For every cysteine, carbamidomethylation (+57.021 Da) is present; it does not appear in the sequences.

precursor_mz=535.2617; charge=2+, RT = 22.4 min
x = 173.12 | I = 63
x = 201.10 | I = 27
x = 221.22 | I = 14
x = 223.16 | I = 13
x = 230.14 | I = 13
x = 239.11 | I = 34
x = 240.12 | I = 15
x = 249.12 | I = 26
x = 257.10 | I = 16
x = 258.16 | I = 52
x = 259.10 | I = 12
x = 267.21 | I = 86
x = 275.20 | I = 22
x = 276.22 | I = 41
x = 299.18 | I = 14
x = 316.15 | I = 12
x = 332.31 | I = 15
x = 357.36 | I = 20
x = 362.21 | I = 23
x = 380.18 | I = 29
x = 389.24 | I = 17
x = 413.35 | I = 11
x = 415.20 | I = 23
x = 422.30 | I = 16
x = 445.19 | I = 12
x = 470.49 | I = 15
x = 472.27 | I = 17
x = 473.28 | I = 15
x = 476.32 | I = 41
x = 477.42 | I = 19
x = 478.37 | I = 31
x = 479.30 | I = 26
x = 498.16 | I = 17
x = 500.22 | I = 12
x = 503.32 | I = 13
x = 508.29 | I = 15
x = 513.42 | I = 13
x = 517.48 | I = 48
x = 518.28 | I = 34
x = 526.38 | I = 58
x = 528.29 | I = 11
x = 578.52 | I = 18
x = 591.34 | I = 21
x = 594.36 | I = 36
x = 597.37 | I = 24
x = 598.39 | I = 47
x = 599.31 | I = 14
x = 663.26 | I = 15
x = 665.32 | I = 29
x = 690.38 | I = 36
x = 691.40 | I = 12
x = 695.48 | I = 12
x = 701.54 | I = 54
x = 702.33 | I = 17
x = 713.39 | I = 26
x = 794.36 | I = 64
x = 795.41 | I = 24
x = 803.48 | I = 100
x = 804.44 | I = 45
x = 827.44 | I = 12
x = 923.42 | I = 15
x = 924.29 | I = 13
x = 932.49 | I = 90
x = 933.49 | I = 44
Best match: HEIVDAEEK
Conf.: 0.99
Other candidates: n/a
PTMs: none
Molecular formula: C45H72N12O18
Precursor error: +0.1 ppm
Explained intensity: 48%
Cleavages seen: 8 of 8
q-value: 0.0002
Observed mass: 1068.509 Da
Stretches of unproven order: none
Matched peaks:
a(2) 239.11
b(2)-H2O 249.12
b(2) 267.21
y(2) 276.22
b(3)-H2O 362.21
b(3) 380.18
y(4) 476.32
precursor-H2O++ 526.38
y(5) 591.34
b(5) 594.36
b(6) 665.32
y(6) 690.38
y(6) iso1 691.40
b(7) 794.36
b(7) iso1 795.41
y(7) 803.48
y(7) iso1 804.44
b(8) 923.42
y(8) 932.49
y(8) iso1 933.49

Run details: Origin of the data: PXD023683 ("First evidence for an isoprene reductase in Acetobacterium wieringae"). Experimental condition: organism: enrichment culture (Acetobacterium wieringae and Comamonas sp.); material: cells; medium: H2/bicarbonate minimal medium; treatment: isoprene; time: 10 days. Digestion enzyme: trypsin. Fragment spectra were generated by HCD and measured on Orbitrap Fusion Lumos. The fragment scans are low resolution (about ±0.5 m/z).